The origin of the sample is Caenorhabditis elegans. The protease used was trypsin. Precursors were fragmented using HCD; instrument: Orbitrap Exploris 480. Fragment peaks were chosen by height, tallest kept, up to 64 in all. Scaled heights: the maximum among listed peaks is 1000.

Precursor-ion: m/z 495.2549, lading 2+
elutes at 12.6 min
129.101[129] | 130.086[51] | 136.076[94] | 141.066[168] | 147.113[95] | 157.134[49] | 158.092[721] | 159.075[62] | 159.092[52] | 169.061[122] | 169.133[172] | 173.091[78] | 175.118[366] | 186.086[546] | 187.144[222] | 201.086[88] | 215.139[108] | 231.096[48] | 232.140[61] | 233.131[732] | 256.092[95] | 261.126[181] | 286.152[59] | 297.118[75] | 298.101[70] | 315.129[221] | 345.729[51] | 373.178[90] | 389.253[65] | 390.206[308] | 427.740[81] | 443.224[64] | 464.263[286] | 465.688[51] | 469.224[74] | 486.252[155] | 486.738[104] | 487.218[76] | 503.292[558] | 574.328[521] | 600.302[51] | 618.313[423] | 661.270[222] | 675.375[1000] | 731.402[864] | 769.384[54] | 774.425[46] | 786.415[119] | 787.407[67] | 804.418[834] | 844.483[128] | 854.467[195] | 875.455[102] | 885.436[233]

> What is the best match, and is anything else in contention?
NAEKDREK
Estimated confidence: almost certain, 98%

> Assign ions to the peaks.
y1-H2O+: 129.101
y1-NH3+: 130.086
y1+: 147.113
a2+: 158.092
b2-NH3+: 169.061
b2+: 186.086
b3-H2O+: 297.118
b3-NH3+: 298.101
b3+: 315.129
b4+: 443.224
p-H2O++: 486.252
p-NH3++: 486.738
y5+: 675.375
y6-H2O+: 786.415
y6+: 804.418
y7+: 875.455

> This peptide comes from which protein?
DNA repair protein rad-50 (rad-50, O44199), residues 513 to 520.